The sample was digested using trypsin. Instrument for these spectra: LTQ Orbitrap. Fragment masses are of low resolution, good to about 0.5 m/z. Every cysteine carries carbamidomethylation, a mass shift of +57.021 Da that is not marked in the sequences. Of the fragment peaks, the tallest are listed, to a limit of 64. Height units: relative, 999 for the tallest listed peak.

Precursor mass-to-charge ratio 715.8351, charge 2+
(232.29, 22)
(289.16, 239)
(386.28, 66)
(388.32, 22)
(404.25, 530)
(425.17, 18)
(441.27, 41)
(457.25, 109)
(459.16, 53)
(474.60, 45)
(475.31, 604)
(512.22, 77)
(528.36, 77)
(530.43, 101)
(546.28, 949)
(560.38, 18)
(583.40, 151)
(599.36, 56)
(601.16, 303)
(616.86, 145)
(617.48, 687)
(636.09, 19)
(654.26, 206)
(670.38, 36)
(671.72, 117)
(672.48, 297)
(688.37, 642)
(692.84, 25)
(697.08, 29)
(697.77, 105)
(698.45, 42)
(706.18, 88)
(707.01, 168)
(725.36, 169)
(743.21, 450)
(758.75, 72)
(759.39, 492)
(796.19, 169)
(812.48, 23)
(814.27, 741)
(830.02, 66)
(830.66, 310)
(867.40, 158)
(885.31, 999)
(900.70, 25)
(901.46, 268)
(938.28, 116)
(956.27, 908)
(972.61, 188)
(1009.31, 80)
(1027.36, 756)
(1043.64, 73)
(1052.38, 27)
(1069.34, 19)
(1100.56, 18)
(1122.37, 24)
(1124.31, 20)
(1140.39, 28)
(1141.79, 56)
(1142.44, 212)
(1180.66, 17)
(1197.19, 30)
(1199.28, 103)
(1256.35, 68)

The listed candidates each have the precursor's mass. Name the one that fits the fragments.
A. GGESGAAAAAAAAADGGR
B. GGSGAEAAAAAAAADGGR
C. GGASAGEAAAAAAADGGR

A fits best. Ion types: b and y; matched: 26 for A, 23 for B and 21 for C.

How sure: 85%
Other candidates: GGDSAAAAAAAAAADGGR (10%)
Peak annotations, assuming the first: y2 (232.29); y3 (289.16); y4-H2O (386.28); b5 (388.32); y4 (404.25); b6-H2O (441.27); y5-H2O (457.25); b6 (459.16); y5 (475.31); b7-H2O (512.22); y6-H2O (528.36); b7 (530.43); y6 (546.28); b8-H2O (583.40); y7-H2O (599.36); b8 (601.16); y7 (617.48); b9-H2O (654.26); y8-H2O (670.38); b9 (672.48); y8 (688.37); p-H2O^2 (707.01); b10-H2O (725.36); b10 (743.21); y9 (759.39); b11-H2O (796.19); y10-H2O (812.48); b11 (814.27); y10 (830.66); b12-H2O (867.40); b12 (885.31); y11 (901.46); b13-H2O (938.28); b13 (956.27); y12 (972.61); b14-H2O (1009.31); b14 (1027.36); y13 (1043.64); y14 (1100.56); b15 (1142.44)